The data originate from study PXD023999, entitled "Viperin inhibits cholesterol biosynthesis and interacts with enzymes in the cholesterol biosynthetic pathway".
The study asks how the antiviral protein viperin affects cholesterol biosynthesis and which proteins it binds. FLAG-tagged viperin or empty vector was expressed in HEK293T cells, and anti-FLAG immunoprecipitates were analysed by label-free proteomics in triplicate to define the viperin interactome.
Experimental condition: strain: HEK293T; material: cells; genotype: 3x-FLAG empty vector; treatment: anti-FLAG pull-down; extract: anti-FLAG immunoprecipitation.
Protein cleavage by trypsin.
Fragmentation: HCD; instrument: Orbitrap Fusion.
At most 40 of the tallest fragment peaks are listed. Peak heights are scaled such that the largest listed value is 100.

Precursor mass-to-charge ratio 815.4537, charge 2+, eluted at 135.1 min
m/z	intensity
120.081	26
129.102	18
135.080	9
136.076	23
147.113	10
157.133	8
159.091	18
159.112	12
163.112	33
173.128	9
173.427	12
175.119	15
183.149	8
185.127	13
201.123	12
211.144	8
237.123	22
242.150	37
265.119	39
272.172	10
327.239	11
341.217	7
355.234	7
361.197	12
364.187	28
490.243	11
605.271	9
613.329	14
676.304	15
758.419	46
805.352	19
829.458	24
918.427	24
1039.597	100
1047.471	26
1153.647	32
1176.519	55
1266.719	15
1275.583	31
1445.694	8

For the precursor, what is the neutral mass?
The value is 1628.893 Da, the product of (m/z − 1.00728) and 2.

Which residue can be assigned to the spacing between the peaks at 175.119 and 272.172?
gap=97.053; residue=proline (P); residue mass=97.053

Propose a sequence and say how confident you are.
TYVLNPLAPEFIPR (near certain, 99%)

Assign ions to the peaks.
120.081  imm. F
136.076  imm. Y
157.133  int LA-CO
175.119  y1
183.149  int PL-CO
185.127  int LA
211.144  int PL
237.123  a2
265.119  b2
272.172  y2
364.187  b3
758.419  y6
829.458  y7
1039.597  y9
1153.647  y10
1266.719  y11

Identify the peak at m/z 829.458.
Ion: y7. m/z: 829.458. Corresponds to the last 7 residues (APEFIPR), charge 1+.

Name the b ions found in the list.
b2 and b3.